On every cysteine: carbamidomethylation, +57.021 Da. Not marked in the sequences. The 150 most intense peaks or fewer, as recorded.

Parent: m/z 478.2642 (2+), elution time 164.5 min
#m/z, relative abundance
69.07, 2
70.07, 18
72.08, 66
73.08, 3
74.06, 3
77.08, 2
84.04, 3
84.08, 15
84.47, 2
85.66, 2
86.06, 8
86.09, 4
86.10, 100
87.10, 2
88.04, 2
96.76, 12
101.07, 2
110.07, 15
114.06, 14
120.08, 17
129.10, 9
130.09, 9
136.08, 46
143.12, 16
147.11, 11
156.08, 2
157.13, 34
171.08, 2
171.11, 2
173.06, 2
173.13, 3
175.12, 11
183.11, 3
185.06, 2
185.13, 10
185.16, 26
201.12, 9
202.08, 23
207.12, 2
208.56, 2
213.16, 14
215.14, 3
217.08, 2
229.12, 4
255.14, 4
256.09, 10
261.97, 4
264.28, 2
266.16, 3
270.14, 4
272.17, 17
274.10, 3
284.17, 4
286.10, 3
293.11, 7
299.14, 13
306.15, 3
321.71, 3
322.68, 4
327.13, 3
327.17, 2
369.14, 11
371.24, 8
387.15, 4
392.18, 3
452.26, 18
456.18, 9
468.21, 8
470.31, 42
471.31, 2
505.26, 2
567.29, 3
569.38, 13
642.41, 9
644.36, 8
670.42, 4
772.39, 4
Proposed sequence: [+42.0106]-AGDTVVVPR
Match confidence: very high, 99%
Mods: acetylation on the N-terminus
Formula: C41H70N12O14
Theoretical neutral mass: 954.5134 Da
Precursor error: +0.4 ppm
Explained intensity: 33%
Bonds covered: 8 of 8
Protein match: UBC core domain-containing protein (TRIADDRAFT_63282, B3RVT1)
Residues: 2-10
Neutral mass: 954.514 Da
Residues whose order the peaks leave open: none
Annotated peaks:
Imm-V 72.08
y4 470.31
Imm-P 70.07
y2 272.17
b1 114.06
y5 569.38
y1 175.12
b4-H2O 369.14
int. GDT-H2O 256.09
b5-H2O 468.21
y3 371.24
a1 86.06
y6 670.42
y2-NH3 255.14
b4 387.15
Imm-T 74.06
b3 286.10
int. GDT 274.10
Imm-V 13C 73.08
b2 171.08
y4 13C 471.31
Imm-D 88.04

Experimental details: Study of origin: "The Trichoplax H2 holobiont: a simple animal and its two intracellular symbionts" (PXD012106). Derived from Trichoplax sp. H2. Sample conditions: material: whole animals. The digesting enzyme was trypsin. Spectra were acquired by HCD fragmentation; the instrument was Q Exactive.